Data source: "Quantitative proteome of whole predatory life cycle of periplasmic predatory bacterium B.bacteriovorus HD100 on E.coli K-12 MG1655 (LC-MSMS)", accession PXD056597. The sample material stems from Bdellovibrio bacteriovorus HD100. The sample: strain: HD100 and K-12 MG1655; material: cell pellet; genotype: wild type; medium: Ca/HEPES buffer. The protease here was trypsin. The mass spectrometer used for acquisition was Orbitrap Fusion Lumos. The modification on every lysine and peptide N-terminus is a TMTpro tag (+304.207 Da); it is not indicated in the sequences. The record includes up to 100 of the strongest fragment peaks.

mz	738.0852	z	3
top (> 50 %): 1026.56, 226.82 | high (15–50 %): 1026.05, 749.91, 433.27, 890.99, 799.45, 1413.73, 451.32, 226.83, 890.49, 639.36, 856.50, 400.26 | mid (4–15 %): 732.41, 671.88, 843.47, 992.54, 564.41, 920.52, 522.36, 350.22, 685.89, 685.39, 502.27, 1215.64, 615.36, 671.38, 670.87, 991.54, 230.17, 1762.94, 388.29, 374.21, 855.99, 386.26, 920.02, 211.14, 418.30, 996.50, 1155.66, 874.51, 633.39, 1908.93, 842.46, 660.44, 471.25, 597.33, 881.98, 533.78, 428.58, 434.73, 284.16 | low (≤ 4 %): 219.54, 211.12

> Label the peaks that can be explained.
374.21 y3; 502.27 y4; 615.36 y5; 843.47 y7; 1215.64 y11; 1413.73 y13; 890.49 y16++; 433.27 b1; 400.26 b4++; 685.39 b10++; 749.91 b11++; 799.45 b12++; 855.99 b13++; 920.02 b14++; 1762.94 y16-NH3; 881.98 y16-NH3++; 732.41 p-NH3+++; 685.89 b10++ isotope; 890.99 y16++ isotope; 920.52 b14++ isotope

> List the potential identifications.
QPIRPTSVGEEVLQQAR
How sure: 99%